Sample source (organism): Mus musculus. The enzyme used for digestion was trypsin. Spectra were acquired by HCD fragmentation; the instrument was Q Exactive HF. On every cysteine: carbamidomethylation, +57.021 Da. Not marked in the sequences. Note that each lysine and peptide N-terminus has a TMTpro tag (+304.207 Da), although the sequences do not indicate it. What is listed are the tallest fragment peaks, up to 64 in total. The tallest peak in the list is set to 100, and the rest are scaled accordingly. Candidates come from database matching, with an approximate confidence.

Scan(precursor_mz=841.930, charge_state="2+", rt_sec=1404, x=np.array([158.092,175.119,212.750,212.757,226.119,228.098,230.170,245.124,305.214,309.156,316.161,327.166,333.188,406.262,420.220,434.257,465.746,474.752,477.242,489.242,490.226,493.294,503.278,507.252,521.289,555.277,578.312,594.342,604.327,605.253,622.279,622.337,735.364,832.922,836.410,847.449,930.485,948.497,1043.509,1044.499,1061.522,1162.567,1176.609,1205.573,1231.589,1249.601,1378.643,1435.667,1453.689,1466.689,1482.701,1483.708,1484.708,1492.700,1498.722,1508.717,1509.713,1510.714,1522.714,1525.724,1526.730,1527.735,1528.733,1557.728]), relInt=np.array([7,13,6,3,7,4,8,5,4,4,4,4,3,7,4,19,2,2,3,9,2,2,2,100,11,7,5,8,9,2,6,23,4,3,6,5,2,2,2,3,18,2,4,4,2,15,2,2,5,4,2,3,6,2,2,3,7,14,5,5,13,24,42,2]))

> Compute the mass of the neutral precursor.
Applying (m/z − 1.00728) × 2 yields 1681.845 Da.

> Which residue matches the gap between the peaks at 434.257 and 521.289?
With a residue mass of 87.032, serine (S) matches the gap of 87.032.

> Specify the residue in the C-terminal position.
R = arginine.

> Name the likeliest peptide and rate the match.
#1 ESTPQTLDSSASR (0.99)

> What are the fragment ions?
158.092  y1-17
175.119  y1
226.119  int(PQ)
245.124  y2-17
305.214  tag ion
309.156  int(TPQ-18)
316.161  y3-17
327.166  int(TPQ)
333.188  y3
406.262  a1
420.220  y4
434.257  b1
489.242  y5-18
490.226  y5-17
493.294  a2
503.278  b2-18
507.252  y5
521.289  b2
555.277  int(PQTLD)
594.342  a3
604.327  b3-18
605.253  y6-17
622.279  y6
622.337  b3
735.364  y7
832.922  p-18^2
836.410  y8
847.449  b5
930.485  b6-18
948.497  b6
1043.509  y10-18
1044.499  y10-17
1061.522  y10
1162.567  y11
1176.609  b8
1231.589  y12-18
1249.601  y12

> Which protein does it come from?
Proliferation marker protein Ki-67 (Mki67, E9PVX6), residues 1764 to 1776.

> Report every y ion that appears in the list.
y1, y3, y4, y5, y6, y7, y8, y10, y11 and y12.